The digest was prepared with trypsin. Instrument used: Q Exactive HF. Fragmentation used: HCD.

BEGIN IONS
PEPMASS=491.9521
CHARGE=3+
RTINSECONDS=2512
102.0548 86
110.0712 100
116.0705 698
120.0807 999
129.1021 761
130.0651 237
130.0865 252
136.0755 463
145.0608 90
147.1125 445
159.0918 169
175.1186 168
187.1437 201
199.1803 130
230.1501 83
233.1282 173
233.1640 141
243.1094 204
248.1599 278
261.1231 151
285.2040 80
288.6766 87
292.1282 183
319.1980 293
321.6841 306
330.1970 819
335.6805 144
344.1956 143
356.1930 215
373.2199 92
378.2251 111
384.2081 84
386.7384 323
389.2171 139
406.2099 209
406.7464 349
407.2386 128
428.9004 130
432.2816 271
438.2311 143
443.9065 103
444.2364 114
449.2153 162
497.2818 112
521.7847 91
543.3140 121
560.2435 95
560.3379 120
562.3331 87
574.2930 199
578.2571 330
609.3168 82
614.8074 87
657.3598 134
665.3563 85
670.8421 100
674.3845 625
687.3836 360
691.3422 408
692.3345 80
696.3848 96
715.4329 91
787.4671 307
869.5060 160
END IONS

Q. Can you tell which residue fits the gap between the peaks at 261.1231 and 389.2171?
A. Measured gap 128.0940 versus residue mass 128.0950: a match to lysine (K).

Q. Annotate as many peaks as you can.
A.
mz,ion
116.0705,y2-NH3++
129.1021,y1-H2O
130.0865,y1-NH3
136.0755,imm(Y)
147.1125,y1
230.1501,y2-H2O
233.1282,a2
243.1094,b2-H2O
248.1599,y2
261.1231,b2
319.1980,y3
335.6805,b6-NH3++
344.1956,b6++
356.1930,int. LNQ
389.2171,b3
432.2816,y4
521.7847,b9++
543.3140,y10++
560.3379,y5
574.2930,b5
657.3598,y6-NH3
674.3845,y6
687.3836,b6
787.4671,y7

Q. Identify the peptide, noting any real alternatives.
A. PYKGQILNQIATK
P(correct): 99%
Other possibilities: none